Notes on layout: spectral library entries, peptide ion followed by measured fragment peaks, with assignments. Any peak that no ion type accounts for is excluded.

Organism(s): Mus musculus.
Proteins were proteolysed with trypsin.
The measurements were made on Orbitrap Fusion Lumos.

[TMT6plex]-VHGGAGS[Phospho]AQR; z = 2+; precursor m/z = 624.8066
175.119 4 y1
230.170 6 whole tag
301.243 5 a1
329.238 9 b1
374.214 2 y3
389.213 2 b7-H3PO4^2+
411.702 3 y9-H3PO4^2+
424.732 1 b8-H3PO4^2+
466.297 3 b2
488.762 1 b9-H3PO4^2+
523.317 1 b3
575.817 100 parent-H3PO4^2+
628.315 2 y7-H3PO4
651.376 2 b5
685.337 7 y8-H3PO4
777.419 2 b7-H3PO4
822.395 12 y9-H3PO4
848.456 2 b8-H3PO4
976.513 2 b9-H3PO4
Match confidence: high

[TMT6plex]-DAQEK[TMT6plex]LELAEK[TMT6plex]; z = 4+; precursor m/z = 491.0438
102.055 11 immonium E
173.092 4 AE-CO internal
201.087 2 AE internal
215.139 4 LE-CO internal
230.170 59 whole tag
243.134 6 LE internal
244.157 7 y2-H2O^2+
345.197 9 b1
376.276 66 y1
388.239 4 a2
416.234 20 b2
471.349 3 K[TMT6plex]L internal
487.308 17 y2-H2O
505.318 57 y2
506.794 3 b5-H2O^2+
507.288 8 b5-NH3^2+
515.800 100 b5^2+
544.292 24 b3
558.345 18 y3-H2O
563.831 2 b6-NH3^2+
572.342 43 b6^2+
576.355 57 y3
600.391 4 EK[TMT6plex]L internal
628.355 2 b7-NH3^2+
636.863 80 b7^2+
673.335 8 b4
689.439 23 y4
693.405 12 b8^2+
729.430 3 EK[TMT6plex]LE internal
800.471 3 y5-H2O
818.481 5 y5
Match confidence: high

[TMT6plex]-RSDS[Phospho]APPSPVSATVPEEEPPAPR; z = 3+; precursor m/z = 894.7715
169.133 5 PV-CO internal
197.128 3 PV internal
199.107 3 PE-CO internal
227.102 6 PE internal
230.170 5 whole tag
266.150 6 APP internal
272.171 3 y2
282.145 3 PPS internal
284.160 4 SPV internal
294.669 7 b3^2+
329.179 7 b4-H3PO4^2+
356.145 4 PEE internal
364.698 9 b5-H3PO4^2+
413.224 11 b6-H3PO4^2+
440.261 3 y4
485.188 5 PEEE internal
505.267 7 b8-H3PO4^2+
511.251 8 y9^2+
520.288 10 y5-NH3
537.314 62 y5
545.250 11 b8-H2O^2+
553.793 4 b9-H3PO4^2+
554.254 5 b8^2+
588.330 16 b3
603.328 7 b10-H3PO4^2+
646.843 6 b11-H3PO4^2+
652.315 6 b10^2+
657.352 18 b4-H3PO4
666.357 8 y6
682.362 5 b12-H3PO4^2+
686.827 8 b11-H2O^2+
722.344 7 b12-H2O^2+
728.389 33 b5-H3PO4
732.886 8 b13-H3PO4^2+
772.869 18 b13-H2O^2+
795.399 10 y7
826.365 6 b5
924.442 7 y8
928.973 5 y18^2+
1009.526 6 b8-H3PO4
1021.494 100 y9
1089.492 5 b8-H2O
1120.562 10 y10
1221.610 8 y11
1292.650 4 y12
1379.678 9 y13
1575.799 4 y15
Match confidence: high

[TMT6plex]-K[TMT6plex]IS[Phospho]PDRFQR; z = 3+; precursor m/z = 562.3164
175.119 3 y1
230.170 4 whole tag
294.218 2 b1^2+
303.677 3 y4^2+
350.760 1 b2^2+
385.271 3 b3-H3PO4^2+
409.717 5 y6^2+
450.246 1 y3
491.311 2 b5-H3PO4^2+
529.657 100 parent-H3PO4^3+
556.641 1 parent-NH3^3+
587.429 1 b1
606.347 1 y4
769.534 3 b3-H3PO4
Match confidence: high

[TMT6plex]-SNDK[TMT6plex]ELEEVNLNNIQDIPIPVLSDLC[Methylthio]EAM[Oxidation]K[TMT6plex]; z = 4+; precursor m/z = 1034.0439
230.170 44 whole tag
310.212 26 IPV internal
316.150 12 LSD internal
357.177 21 IQD internal
376.276 59 y1
407.265 13 PIPV internal
459.313 31 y2-CH4SO
512.271 31 PVLSD internal
516.789 12 b5^2+
523.311 32 y2
530.350 35 y3-CH4SO
546.272 49 b3
573.332 31 b6^2+
594.348 35 y3
637.853 45 b7^2+
659.392 24 y4-CH4SO
702.374 82 b8^2+
723.391 27 y4
748.871 22 y11^2+
749.372 28 y11^2+ iso1
751.909 66 b9^2+
808.389 50 y5-CH4SO
808.929 74 b10^2+
865.471 38 b11^2+
865.967 62 b11^2+ iso1
872.387 42 y5
921.473 24 y6-CH4SO
922.491 52 b12^2+
922.989 100 b12^2+ iso1
971.001 26 b13-NH3^2+
971.498 40 b13-NH3^2+ iso1
979.514 74 b13^2+
985.473 21 y6
1036.057 18 b14^2+
1100.495 13 y7
1123.533 34 y8-CH4SO
1149.089 26 b16-NH3^2+
1149.583 43 b16-NH3^2+ iso1
1157.599 44 b16^2+
1187.531 27 y8
1236.615 19 y9-CH4SO
1300.613 21 y9
1432.737 46 y11-CH4SO
1496.735 43 y11
1642.869 16 y13-CH4SO
Match confidence: high